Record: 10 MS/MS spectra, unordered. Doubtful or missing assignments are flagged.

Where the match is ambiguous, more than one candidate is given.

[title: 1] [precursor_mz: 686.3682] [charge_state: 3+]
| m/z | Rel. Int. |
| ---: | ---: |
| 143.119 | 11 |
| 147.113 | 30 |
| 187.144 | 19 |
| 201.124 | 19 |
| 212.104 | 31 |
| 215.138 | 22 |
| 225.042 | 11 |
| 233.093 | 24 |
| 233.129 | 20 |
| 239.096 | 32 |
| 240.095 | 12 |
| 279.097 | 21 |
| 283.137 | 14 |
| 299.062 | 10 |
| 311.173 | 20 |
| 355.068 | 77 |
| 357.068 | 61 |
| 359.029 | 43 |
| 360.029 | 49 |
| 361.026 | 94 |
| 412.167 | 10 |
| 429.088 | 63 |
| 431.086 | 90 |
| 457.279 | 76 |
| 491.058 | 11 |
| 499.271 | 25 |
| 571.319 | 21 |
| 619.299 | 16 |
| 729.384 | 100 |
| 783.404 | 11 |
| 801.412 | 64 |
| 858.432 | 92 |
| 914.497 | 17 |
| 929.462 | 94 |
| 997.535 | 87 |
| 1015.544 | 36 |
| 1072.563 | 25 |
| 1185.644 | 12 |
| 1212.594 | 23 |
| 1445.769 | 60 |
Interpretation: APVTVAN(deam)FITLAEGTNPNVK - 0.80
Identified fragments:
147.113  y1
187.144  internal IT-28
201.124  internal VT
212.104  internal NP
215.138  internal IT
311.173  internal PNV
457.279  y4
571.319  y5
729.384  y7
783.404  b8-18
801.412  b8
858.432  y8
914.497  b9
929.462  y9
997.535  b10-18
1015.544  b10

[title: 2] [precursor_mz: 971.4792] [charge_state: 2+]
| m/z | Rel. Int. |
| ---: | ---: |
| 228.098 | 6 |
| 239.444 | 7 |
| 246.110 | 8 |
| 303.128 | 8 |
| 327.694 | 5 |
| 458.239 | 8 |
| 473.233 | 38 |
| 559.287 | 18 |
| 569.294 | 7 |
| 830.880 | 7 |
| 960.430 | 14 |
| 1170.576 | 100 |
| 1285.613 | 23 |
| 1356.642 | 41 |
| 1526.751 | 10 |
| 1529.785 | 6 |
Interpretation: (cam)-TSGLGIADPIATNDTPEGR - 0.70
Identified fragments:
228.098  b2-18
246.110  b2
303.128  b3
458.239  y4
473.233  b5
559.287  y5
960.430  y9
1170.576  y11
1285.613  y12
1356.642  y13
1526.751  y15

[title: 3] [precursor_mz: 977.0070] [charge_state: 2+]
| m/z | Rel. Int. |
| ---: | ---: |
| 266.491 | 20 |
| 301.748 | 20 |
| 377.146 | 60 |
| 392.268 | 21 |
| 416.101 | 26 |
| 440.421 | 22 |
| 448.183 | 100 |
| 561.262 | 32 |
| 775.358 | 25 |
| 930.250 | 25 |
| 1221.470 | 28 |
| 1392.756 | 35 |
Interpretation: (fo)-SFNAILQDIQVHPVTDK - 0.40
Identified fragments:
377.146  b3
448.183  b4
561.262  b5
1392.756  y12

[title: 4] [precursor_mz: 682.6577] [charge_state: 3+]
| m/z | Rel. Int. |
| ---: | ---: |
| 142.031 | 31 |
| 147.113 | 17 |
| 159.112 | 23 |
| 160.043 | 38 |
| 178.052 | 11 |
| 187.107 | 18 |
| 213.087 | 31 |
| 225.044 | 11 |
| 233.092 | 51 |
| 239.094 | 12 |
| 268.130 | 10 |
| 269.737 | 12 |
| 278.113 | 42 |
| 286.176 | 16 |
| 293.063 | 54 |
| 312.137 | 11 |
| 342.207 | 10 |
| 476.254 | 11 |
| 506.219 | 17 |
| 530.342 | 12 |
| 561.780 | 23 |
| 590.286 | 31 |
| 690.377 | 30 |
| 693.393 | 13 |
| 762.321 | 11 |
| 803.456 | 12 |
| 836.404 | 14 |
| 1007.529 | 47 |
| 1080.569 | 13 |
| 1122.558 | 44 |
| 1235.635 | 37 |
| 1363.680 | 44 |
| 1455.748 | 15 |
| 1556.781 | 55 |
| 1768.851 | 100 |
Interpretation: YNPDTGYLN(deam)GEQYNIRK - 0.99
Monoisotopic mass: 2044.9490 Da | Explained intensity: 49% | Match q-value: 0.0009 | Source protein: TonB-dependent Receptor Plug Domain (SAMN05444388_10978, A0A1M5S0F2) | Residues: 346-362 | Order taken from the database: Y1-N2, T5-Y7, G10-Y13, N14-R16
Identified fragments:
147.113  y1
213.087  internal PD
278.113  b2
530.342  y4
561.780  y9^2+
590.286  y15^3+
836.404  y14^2+
1007.529  y8
1122.558  y9
1235.635  y10
1556.781  y13
1768.851  y15

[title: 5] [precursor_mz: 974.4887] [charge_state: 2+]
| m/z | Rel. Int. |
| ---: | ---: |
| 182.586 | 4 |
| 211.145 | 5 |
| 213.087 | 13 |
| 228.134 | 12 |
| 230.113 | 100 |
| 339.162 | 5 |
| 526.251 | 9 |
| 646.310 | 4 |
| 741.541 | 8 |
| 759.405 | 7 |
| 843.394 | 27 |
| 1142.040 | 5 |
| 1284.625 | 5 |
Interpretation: INVDVFAPGEEIYATVPN - 0.60
Identified fragments:
213.087  y2-17
228.134  b2
230.113  y2
526.251  internal PGEEI
646.310  y6-18
759.405  b7
1284.625  b12

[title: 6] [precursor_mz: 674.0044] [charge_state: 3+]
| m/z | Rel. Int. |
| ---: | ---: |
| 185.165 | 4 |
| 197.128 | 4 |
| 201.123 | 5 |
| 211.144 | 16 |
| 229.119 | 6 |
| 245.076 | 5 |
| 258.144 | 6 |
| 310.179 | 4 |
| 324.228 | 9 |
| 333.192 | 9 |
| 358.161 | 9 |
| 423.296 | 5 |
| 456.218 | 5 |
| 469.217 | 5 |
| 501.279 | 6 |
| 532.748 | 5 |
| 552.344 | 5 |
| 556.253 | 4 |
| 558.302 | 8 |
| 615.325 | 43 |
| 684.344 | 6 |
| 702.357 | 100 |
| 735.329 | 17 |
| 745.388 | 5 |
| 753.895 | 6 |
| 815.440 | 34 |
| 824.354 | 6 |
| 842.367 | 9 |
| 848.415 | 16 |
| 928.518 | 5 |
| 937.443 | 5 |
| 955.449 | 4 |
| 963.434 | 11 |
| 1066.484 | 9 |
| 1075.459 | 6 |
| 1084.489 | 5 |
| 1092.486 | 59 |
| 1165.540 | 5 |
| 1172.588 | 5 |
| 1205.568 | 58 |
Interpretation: KN(deam)DFTQIDELISGGPAWK - 0.80; KNDFTQ(deam)IDELISGGPAWK - 0.15
Identified fragments (best match):
201.123  internal IS
229.119  internal ID
245.076  internal DE
258.144  internal ISG
333.192  y2
358.161  internal IDE
501.279  y4
558.302  y5
615.325  y6
684.344  y7-18
702.357  y7
735.329  b6
815.440  y8
848.415  b7
928.518  y9
937.443  b17^2+
963.434  b8
1075.459  b9-17
1092.486  b9
1172.588  y11
1205.568  b10

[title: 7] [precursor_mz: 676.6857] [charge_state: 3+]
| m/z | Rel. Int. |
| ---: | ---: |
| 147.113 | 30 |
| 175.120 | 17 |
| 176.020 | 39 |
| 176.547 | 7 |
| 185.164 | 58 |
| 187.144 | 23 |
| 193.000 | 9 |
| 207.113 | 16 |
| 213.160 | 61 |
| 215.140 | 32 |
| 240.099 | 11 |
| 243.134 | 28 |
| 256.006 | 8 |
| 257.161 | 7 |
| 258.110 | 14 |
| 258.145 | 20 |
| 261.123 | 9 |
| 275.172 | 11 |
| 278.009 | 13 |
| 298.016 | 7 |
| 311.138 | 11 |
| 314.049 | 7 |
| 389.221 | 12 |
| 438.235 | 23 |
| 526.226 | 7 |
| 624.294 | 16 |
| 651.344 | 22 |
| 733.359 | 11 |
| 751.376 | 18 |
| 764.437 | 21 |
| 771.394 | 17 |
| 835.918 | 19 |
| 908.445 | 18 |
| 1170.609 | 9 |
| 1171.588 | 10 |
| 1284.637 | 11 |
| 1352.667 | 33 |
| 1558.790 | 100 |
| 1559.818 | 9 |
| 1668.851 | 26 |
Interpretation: VLEQPYKDQYLNVYQK - 0.90
Monoisotopic mass: 2027.0364 Da | Explained intensity: 61% | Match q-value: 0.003 | Order taken from the database: V1-L2, E3-Q4, P5-Y10, N12-V13
Identified fragments:
147.113  y1
185.164  a2
213.160  b2
215.140  internal LE-28
240.099  internal EQ-18
243.134  internal LE
257.161  y2-18
258.110  internal EQ
258.145  y2-17
261.123  internal PY
275.172  y2
389.221  internal PYK
438.235  y3
651.344  y5
764.437  y6
908.445  y14^2+
1558.790  y12
1668.851  y13-18

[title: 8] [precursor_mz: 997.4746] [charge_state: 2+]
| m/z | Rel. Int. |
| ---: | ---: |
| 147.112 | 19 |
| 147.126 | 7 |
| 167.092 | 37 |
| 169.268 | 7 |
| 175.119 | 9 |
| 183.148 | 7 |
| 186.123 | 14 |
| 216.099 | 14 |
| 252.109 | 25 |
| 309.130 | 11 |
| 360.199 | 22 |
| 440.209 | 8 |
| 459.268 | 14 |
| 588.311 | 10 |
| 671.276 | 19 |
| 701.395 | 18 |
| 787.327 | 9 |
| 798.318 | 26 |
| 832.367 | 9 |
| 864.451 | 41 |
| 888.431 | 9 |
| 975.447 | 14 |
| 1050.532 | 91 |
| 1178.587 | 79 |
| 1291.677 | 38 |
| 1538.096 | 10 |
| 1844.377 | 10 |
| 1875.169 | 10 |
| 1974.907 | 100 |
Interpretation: QSENENIQWYLEVANR at M+1 - 0.99
Monoisotopic mass: 1991.9337 Da | Explained intensity: 53% | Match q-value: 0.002 | Source protein: TraB/GumN family protein (SAMN05444388_10698, A0A1M5PXR3) | Residues: 180-195 | Order taken from the database: Q1-S2, E3-N6, A14-N15
Identified fragments:
175.119  y1
216.099  b2
360.199  y3
459.268  y4
588.311  y5
701.395  y6
798.318  b7-17
864.451  y7
1050.532  y8
1178.587  y9
1291.677  y10

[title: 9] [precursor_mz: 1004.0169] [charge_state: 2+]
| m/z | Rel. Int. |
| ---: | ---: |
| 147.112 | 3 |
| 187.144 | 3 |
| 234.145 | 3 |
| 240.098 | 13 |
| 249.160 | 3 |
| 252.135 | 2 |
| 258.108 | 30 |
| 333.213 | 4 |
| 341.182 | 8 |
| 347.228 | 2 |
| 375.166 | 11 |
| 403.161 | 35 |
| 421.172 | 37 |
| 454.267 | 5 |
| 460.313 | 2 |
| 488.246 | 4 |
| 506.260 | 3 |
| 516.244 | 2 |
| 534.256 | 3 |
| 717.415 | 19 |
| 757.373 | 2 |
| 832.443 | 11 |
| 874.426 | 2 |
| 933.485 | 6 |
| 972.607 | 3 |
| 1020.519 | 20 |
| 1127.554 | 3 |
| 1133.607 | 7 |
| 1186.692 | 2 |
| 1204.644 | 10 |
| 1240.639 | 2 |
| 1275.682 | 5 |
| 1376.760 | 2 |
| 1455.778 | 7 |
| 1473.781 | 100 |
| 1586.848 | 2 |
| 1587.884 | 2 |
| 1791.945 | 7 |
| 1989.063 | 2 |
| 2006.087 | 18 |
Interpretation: EQYIPTAAISTN(deam)GAELLSK - 0.99
Monoisotopic mass: 2006.0208 Da | Explained intensity: 83% | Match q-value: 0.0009 | Order taken from the database: E1-Q2, P5-T6, G13-E15
Identified fragments:
147.112  y1
234.145  y2
240.098  b2-18
258.108  b2
341.182  internal PTAA
347.228  y3
403.161  b3-18
421.172  b3
454.267  internal PTAAI
460.313  y4
506.260  a4
516.244  b4-18
534.256  b4
717.415  y7
832.443  y8
874.426  b8
933.485  y9
1020.519  y10
1133.607  y11
1204.644  y12
1275.682  y13
1455.778  y15-18
1473.781  y15
1586.848  y16

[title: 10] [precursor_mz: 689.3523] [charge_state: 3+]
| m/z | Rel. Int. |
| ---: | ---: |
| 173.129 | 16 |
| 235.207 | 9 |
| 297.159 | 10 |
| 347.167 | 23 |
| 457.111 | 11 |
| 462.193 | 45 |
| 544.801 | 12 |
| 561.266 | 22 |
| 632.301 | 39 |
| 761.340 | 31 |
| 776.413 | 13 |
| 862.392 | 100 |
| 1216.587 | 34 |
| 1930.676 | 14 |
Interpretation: IKKYEAEAATVTEAVN(deam)GDR - 0.90
Monoisotopic mass: 2065.0328 Da | Explained intensity: 69% | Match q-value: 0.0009 | Order taken from the database: I1-V11, G17-R19
Identified fragments:
347.167  y3
462.193  y4
561.266  y5
632.301  y6
761.340  y7
862.392  y8

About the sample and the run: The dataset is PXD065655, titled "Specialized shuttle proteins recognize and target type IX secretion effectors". Taxon: Flavobacterium johnsoniae. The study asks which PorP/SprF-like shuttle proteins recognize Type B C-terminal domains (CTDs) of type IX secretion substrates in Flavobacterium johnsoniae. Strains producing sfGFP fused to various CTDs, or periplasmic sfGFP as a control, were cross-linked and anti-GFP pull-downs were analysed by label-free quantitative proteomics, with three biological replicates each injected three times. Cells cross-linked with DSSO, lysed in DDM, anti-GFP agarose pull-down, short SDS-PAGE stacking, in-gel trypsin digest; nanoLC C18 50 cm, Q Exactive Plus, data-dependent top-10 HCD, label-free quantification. enzyme=trypsin. Spectra from Q Exactive Plus. Where isotope peaks gave a fragment's charge, it was converted to its singly charged m/z.